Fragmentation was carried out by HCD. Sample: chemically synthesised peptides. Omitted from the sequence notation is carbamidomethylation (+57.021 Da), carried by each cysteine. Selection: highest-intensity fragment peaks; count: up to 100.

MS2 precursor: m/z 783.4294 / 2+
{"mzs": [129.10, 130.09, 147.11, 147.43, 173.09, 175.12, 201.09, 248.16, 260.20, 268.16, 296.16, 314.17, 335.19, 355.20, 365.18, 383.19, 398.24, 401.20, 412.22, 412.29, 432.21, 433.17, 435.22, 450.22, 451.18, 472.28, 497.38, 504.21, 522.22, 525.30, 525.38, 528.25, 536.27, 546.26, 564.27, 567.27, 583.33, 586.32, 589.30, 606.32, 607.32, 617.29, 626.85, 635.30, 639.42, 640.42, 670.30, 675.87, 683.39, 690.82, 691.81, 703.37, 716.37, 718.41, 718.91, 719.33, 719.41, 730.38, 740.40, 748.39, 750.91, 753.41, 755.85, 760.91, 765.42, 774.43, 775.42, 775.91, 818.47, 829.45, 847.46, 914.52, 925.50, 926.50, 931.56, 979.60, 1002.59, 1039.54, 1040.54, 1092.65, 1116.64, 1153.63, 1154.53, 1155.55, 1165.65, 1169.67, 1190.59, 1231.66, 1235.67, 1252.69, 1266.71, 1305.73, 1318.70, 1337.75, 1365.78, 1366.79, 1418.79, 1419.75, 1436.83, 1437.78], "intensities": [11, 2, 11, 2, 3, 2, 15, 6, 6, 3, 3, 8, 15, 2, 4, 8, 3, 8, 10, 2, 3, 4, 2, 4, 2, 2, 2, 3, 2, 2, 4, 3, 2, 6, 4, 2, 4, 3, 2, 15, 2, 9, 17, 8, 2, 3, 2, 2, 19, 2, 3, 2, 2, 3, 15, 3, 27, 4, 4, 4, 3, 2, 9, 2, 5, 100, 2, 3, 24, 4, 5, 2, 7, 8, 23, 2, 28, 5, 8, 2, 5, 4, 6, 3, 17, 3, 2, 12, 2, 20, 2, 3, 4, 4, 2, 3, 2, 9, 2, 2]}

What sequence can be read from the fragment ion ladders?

Precursor (2+) at m/z 783.4294: neutral mass 1564.844 Da.

y ladder from the C-terminus, baseline water + proton = 19.018:
y1 147.11: +128.09 = K
y2 248.16: +101.05 = T
y3 335.19: +87.03 = S
y4 450.22: +115.03 = D
y5 606.32: +156.10 = R
y6 719.41: +113.09 = L/I
y7 818.47: +99.06 = V
y8 931.56: +113.09 = L/I
y9 1002.59: +71.03 = A
y10 1165.65: +163.06 = Y
y11 1252.69: +87.04 = S
y12 1365.78: +113.09 = L/I
Beyond the last y ion, up to the whole peptide (MH+): 200.07 = tentatively A + E, order unknown

The b series goes from the N-terminus, and its starting value is a proton (1.007):
b2 201.09: +200.08 = tentatively A + E, order unknown
b3 314.17: +113.08 = L/I
b4 401.20: +87.03 = S
b5 564.27: +163.07 = Y
b6 635.30: +71.03 = A
b7 748.39: +113.09 = L/I
b8 847.46: +99.07 = V
b10 1116.64: +269.18 = tentatively L/I + R, order unknown
b11 1231.66: +115.02 = D
b12 1318.70: +87.04 = S
b13 1419.75: +101.05 = T
Subtract the last b ion from the whole peptide (MH+, less water): 128.09 = K

So far the sequence reads <gap 200.08>LSYALVLRDSTK, with masses in place of the unread parts. Read L as L or I.

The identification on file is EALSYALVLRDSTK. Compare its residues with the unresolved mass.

- EA: calculated 200.080, observed 200.08
Its calculated mass is 1564.846 Da, and the precursor gives 1564.844.

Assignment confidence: near certain
Peak annotations: y1-H2O = 129.10, y1-NH3 = 130.09, y1 = 147.11, a2 = 173.09, b2 = 201.09, y2 = 248.16, b3-H2O = 296.16, b3 = 314.17, y3 = 335.19, b4-H2O = 383.19, b4 = 401.20, y4-H2O = 432.21, ALSY internal = 435.22, y4 = 450.22, a5 = 536.27, b5-H2O = 546.26, b5 = 564.27, y10²⁺ = 583.33, y5-NH3 = 589.30, y5 = 606.32, b6-H2O = 617.29, y11²⁺ = 626.85, b6 = 635.30, y12²⁺ = 683.39, y13²⁺ = 718.91, y6 = 719.41, b7-H2O = 730.38, b7 = 748.39, precursor-H2O²⁺ = 774.43, y7 = 818.47, b8-H2O = 829.45, b8 = 847.46, y8-NH3 = 914.52, y8 = 931.56, y9 = 1002.59, b10 = 1116.64, y10 = 1165.65, b11 = 1231.66, y11-NH3 = 1235.67, y11 = 1252.69, b12 = 1318.70, y12 = 1365.78, y12 13C = 1366.79, y13-H2O = 1418.79, b13 = 1419.75
Likely interfering peptide: KVALLNPIENPDLK, charge 2, m/z 782.46; its peaks: y2 = 260.20, b4 = 412.29, y4 = 472.28, b5 = 525.38, y5 = 586.32, b6 = 639.42, y8 = 925.50, y9 = 1039.54, b10 = 1092.65